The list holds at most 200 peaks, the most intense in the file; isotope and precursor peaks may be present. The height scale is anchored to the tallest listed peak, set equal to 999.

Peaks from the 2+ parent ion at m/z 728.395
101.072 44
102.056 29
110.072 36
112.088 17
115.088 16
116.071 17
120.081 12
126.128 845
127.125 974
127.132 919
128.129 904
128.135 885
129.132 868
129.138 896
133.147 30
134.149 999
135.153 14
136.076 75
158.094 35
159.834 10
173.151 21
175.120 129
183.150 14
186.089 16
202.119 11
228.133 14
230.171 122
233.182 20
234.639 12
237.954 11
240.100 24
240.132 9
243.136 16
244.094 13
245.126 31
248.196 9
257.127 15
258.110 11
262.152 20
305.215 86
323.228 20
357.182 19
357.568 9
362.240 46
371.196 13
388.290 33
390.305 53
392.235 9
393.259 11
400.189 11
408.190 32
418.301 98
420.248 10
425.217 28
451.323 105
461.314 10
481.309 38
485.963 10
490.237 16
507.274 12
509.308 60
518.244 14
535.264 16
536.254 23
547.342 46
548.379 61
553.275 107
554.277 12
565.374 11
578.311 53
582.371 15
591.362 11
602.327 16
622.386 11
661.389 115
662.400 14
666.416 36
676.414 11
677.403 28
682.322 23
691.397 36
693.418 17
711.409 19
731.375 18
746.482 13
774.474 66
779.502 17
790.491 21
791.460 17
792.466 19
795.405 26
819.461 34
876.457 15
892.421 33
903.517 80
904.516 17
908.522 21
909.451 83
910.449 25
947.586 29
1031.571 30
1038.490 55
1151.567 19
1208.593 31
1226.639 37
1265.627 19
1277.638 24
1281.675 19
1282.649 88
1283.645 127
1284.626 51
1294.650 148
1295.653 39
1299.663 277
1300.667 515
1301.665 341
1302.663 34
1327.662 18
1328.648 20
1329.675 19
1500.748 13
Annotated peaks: 175.12 y1 | 262.15 y2 | 425.22 y3 | 553.28 y4 | 682.32 y5 | 795.41 y6 | 909.45 y7 | 1038.49 y8 | 418.30 b1 | 547.34 b2 | 661.39 b3 | 774.47 b4 | 903.52 b5 | 1031.57 b6 | 1281.68 b8 | 158.09 y1-NH3 | 245.13 y2-NH3 | 408.19 y3-NH3 | 535.26 y4-H2O | 536.25 y4-NH3 | 892.42 y7-NH3 | 390.31 a1 | 746.48 a4 | 371.20 int. LEQ | 101.07 imm Q | 102.06 imm E | 112.09 imm R-NH3 | 136.08 imm Y | 305.22 intact tag | 126.13 reporter ion | 127.13 reporter ion | 127.13 reporter ion | 128.13 reporter ion | 128.14 reporter ion | 129.13 reporter ion | 129.14 reporter ion | 133.15 reporter ion | 134.15 reporter ion | 135.15 reporter ion | 554.28 y4 iso1 | 904.52 b5 iso1 | 910.45 y7 iso1
Interpretation: (+304.21)-LENLEQYSR
Certainty: 99%
Calculated monoisotopic mass: 1454.7690 Da
Protein's organism: Mus musculus

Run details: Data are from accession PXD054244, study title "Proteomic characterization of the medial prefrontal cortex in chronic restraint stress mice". The sample was taken from Mus musculus. Recorded for this sample: material: medial prefrontal cortex. Enzyme: trypsin. Which instrument? Orbitrap Fusion Lumos.